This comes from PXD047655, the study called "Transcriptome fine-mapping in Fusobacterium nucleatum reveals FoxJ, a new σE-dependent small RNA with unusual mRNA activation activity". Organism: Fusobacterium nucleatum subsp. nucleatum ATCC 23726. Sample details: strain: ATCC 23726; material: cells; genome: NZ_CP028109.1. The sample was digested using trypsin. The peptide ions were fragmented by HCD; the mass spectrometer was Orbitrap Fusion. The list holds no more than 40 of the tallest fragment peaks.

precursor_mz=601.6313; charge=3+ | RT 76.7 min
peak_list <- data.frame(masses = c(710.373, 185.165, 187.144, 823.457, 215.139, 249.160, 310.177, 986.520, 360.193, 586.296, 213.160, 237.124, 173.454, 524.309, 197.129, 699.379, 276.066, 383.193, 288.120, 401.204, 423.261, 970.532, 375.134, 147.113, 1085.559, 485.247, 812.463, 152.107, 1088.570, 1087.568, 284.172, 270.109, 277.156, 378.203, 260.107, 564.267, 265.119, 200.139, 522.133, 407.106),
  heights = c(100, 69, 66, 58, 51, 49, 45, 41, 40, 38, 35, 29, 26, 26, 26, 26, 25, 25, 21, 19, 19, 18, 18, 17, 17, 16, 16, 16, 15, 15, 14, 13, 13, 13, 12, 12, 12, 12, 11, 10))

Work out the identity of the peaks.
y1 147.113, a2 185.165, b2 213.160, y2 284.172, int VC[Carbamidomethyl]D 375.134, int C[Carbamidomethyl]DM 407.106, y4 485.247, int C[Carbamidomethyl]DMD 522.133, y5 586.296, y6 699.379, y7 812.463, y9 970.532, y10 1085.559

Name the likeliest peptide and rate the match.
LVVC[Carbamidomethyl]DMDGTLLTSNHK
Estimated confidence: 99%
Another precursor seems to contribute: LTYIGETLYK, charge 2, m/z 600.83; its peaks: b2 215.139, y2 310.177, b3 378.203, y3 423.261, y4 524.309, y6 710.373, y7 823.457, y8 986.520, y9 1087.568